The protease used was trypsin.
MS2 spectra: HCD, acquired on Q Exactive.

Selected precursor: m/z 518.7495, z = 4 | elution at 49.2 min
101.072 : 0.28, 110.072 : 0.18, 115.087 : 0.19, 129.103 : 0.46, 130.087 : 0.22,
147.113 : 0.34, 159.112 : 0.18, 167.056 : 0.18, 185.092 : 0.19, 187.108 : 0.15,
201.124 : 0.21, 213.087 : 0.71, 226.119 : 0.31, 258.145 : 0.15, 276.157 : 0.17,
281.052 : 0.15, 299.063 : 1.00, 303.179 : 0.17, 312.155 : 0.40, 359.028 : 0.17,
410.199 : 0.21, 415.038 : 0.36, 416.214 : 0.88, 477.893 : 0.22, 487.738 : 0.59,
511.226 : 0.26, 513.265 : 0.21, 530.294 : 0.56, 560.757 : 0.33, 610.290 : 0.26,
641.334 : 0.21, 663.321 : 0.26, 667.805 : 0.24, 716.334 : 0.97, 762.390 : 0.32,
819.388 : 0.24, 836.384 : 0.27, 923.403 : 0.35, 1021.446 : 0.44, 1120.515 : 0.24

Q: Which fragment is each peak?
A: 101.072 = imm Q | 129.103 = y1-H2O | 130.087 = y1-NH3 | 147.113 = y1 | 159.112 = internal VS-CO | 185.092 = internal PD-CO | 187.108 = internal VS | 213.087 = internal PD | 226.119 = internal PQ | 258.145 = y2-H2O | 276.157 = y2 | 312.155 = internal PDV | 410.199 = y6 2+ | 416.214 = b4 | 477.893 = y12 3+ | 511.226 = y8 2+ | 513.265 = b5 | 560.757 = y9 2+ | 610.290 = y10 2+ | 641.334 = b6 | 667.805 = y11 2+ | 716.334 = y12 2+ | 819.388 = y6 | 836.384 = b8-NH3 | 1021.446 = y8 | 1120.515 = y9

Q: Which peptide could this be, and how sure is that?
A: KTDAPQPDVVSDEREEEK
Confidence in the match: firm
Competing matches: none found